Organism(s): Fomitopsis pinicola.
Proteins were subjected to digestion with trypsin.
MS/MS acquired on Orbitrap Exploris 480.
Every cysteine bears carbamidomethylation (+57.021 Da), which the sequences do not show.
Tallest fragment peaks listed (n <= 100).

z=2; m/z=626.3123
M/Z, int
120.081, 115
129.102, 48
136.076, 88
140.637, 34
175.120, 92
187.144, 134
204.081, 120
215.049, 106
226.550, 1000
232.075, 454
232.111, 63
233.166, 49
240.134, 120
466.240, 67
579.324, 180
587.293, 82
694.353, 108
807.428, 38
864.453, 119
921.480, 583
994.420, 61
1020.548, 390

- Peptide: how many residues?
  Peptide length = 12 residues.

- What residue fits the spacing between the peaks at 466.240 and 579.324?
  Gap: 113.084 | Match: leucine or isoleucine (L/I) | Residue mass: 113.084

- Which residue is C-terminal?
  Arginine, i.e. R.

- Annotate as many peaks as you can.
  120.08 imm F | 175.12 y1+ | 204.08 a2+ | 232.08 b2+ | 466.24 y4+ | 579.32 y5+ | 694.35 y6+ | 807.43 y7+ | 864.45 y8+ | 921.48 y9+ | 1020.55 y10+

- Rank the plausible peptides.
  ACVGGLDLSFGR (very high, 99%)